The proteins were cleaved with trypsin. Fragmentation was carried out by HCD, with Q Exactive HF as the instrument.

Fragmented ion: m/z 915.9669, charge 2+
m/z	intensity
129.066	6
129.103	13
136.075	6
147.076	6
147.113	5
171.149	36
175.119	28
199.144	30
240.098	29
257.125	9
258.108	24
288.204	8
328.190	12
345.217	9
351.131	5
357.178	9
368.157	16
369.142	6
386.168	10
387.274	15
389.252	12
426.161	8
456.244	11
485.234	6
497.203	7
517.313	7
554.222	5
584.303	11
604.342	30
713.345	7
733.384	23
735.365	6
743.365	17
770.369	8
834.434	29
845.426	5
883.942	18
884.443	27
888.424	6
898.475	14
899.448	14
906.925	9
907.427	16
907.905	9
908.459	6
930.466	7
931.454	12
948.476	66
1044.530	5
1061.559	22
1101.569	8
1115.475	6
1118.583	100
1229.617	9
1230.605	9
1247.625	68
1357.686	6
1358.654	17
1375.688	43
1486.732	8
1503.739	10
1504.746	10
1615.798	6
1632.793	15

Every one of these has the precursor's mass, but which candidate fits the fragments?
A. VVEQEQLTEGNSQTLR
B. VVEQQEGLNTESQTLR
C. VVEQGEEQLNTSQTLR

Candidate B, VVEQQEGLNTESQTLR. A count of matched b and y ions gives 13 for A, 20 for B and 11 for C.

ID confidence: 99%
What each peak is: 171.149 (a2), 175.119 (y1), 199.144 (b2), 240.098 (int(EQ-H2O)), 257.125 (int(QQ)), 258.108 (int(EQ)), 288.204 (y2), 328.190 (b3), 357.178 (int(VEQ)), 368.157 (int(EQQ-H2O)), 386.168 (int(EQQ)), 389.252 (y3), 456.244 (b4), 485.234 (int(VEQQ)), 517.313 (y4), 584.303 (b5), 604.342 (y5), 713.345 (b6), 733.384 (y6), 743.365 (y13-H2O++), 770.369 (b7), 834.434 (y7), 930.466 (y8-H2O), 931.454 (y8-NH3), 948.476 (y8), 1044.530 (y9-NH3), 1061.559 (y9), 1118.583 (y10), 1229.617 (y11-H2O), 1230.605 (y11-NH3), 1247.625 (y11), 1357.686 (y12-H2O), 1358.654 (y12-NH3), 1375.688 (y12), 1486.732 (y13-NH3), 1503.739 (y13), 1504.746 (y13 13C), 1632.793 (y14)